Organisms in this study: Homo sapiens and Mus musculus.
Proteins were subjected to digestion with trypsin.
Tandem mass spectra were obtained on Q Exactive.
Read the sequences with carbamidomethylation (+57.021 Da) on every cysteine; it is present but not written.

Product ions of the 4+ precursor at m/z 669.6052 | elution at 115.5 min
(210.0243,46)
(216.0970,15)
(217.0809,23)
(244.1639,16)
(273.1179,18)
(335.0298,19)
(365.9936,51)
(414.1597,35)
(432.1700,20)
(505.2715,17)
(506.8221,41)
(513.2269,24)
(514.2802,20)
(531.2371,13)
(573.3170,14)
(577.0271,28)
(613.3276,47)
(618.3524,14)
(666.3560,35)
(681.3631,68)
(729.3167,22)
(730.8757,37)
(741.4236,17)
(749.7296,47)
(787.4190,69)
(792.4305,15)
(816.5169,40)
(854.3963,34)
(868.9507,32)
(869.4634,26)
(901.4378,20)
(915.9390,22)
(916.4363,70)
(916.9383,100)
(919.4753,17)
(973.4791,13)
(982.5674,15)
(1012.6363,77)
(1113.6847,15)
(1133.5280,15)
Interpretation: TDNTVPFKTPSNEMTPVTIDLVKK [90%]
Mods: none
Formula: C118H195N29O39S
Theoretical neutral mass: 2674.3888 Da
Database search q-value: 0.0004
From protein: PAX3- and PAX7-binding protein 1 (PAXBP1, Q9Y5B6)
Position in protein: 370-393
Measured neutral mass: 2674.392 Da
Order not shown by the fragments: T1-D2, N3-T4, P6-M14, P16-V17, T18-K24
Labelled peaks:
217.0809 → b(2)
414.1597 → b(4)-H2O
432.1700 → b(4)
506.8221 → y(9)^2
513.2269 → b(5)-H2O
531.2371 → b(5)
816.5169 → y(7)
1012.6363 → y(9)
1113.6847 → y(10)